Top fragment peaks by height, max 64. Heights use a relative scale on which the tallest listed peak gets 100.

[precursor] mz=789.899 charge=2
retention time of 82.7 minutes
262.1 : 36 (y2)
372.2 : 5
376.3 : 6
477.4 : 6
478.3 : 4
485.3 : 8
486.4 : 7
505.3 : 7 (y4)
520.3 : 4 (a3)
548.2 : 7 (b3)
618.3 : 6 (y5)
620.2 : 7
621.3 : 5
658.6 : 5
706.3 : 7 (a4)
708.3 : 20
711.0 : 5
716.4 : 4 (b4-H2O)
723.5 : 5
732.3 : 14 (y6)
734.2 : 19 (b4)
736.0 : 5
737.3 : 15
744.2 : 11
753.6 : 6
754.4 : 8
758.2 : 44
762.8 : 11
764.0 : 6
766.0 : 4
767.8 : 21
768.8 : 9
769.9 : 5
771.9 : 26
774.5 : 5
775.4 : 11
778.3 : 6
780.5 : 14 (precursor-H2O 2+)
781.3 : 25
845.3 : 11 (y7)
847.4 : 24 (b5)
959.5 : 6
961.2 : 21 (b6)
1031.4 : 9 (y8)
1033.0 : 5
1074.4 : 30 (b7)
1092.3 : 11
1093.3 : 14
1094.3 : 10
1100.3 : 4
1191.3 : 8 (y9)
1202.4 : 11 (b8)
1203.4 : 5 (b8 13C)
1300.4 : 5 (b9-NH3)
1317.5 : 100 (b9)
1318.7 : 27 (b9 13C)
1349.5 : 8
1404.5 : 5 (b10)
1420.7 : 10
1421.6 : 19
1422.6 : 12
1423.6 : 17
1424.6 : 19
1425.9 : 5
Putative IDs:
1. [+229.1629]-GTC[+57.0215]WLNIQDSR: 99%
Modified residues: a TMT 6/10/11-plex tag on the N-terminus and carbamidomethylation on C3
Chemical formula: C64[13C]4H108N19[15N]O21S
Calculated mass: 1577.7823 Da
Intensity explained: 46%
Cleavages seen: 9 of 10
Protein match: Fibrillin-2 (FBN2, P35556)
Residues: 896-906
Species: Homo sapiens
Precursor neutral mass: 1577.783 Da

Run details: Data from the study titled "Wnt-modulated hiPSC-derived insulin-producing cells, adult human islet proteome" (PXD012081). In terms of species, the sample is from Homo sapiens. The proteins were cleaved with trypsin. Recorded with CID fragmentation (instrument: Orbitrap Fusion). Fragment tolerance: 0.5 m/z.